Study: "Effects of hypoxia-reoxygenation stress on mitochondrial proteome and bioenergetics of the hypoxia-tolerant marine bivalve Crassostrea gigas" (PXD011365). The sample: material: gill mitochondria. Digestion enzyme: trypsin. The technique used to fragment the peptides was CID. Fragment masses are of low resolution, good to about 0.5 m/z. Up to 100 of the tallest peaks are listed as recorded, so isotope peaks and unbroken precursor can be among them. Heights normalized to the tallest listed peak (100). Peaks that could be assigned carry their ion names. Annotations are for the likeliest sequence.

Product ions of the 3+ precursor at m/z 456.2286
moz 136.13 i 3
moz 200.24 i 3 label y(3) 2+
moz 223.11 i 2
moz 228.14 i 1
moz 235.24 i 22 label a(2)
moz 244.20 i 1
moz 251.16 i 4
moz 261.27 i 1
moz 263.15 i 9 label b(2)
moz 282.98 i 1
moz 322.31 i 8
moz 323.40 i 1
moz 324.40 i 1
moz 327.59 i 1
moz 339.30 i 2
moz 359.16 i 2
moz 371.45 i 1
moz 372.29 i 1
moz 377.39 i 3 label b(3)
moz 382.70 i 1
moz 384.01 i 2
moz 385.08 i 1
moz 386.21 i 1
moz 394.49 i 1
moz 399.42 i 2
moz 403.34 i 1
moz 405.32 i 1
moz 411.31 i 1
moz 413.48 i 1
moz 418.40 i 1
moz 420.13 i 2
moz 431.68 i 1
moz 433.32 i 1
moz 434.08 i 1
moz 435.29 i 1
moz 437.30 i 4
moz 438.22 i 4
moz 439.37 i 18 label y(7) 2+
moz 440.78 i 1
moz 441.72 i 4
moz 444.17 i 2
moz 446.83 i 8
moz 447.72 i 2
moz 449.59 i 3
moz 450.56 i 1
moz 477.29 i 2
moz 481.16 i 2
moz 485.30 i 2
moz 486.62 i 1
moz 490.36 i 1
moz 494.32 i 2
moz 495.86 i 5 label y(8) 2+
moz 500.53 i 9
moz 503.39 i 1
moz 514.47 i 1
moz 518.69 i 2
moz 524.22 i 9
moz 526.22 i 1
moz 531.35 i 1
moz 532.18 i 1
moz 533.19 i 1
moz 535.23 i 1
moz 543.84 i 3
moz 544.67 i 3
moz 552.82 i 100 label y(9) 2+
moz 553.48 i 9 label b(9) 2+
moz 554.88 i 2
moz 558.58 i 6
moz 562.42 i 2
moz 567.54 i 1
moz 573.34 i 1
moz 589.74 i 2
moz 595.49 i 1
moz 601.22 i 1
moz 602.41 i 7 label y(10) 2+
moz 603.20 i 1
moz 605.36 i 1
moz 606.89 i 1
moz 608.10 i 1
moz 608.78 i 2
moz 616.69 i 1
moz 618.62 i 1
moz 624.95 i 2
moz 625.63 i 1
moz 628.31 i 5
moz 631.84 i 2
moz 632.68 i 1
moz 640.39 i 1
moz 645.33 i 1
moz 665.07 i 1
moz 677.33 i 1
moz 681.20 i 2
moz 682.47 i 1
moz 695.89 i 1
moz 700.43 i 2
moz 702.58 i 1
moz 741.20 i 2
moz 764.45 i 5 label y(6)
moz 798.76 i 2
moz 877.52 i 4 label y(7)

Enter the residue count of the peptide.
The peptide has 11 residues.

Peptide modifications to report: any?
No.

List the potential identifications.
  YVNILSYDHSR, very high, 99%

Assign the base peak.
The signal at m/z 552.82 is annotated y(9) 2+: the last 9 residues (NILSYDHSR), charge 2+.

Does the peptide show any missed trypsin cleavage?
It has none.

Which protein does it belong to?
protein-tyrosine-phosphatase (A0A8W8J8L1), residues 879 to 889 (other genes whose proteins hold it: 2).